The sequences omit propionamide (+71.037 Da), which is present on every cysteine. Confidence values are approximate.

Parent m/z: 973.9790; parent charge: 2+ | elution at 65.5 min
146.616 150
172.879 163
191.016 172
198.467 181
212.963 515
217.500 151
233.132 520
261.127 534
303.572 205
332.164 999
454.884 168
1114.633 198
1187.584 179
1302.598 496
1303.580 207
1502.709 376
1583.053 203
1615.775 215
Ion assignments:
m/z 233.132: a2
m/z 261.127: b2
m/z 332.164: b3
m/z 1187.584: y10
m/z 1302.598: y11
m/z 1502.709: y13
Possible sequences:
  M[Oxidation]IALSIDSVEDHLAW[Oxidation]SK | 0.35
Measured neutral mass: 1945.943 Da

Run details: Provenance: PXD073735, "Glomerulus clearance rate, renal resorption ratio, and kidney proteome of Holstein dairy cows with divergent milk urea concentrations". The material is from Bos taurus. The sample: strain: German Holstein; material: kidney cortex and medulla; medium: total mixed ration, 15% crude protein. Protein cleavage by trypsin. Spectrometer: Q Exactive HF.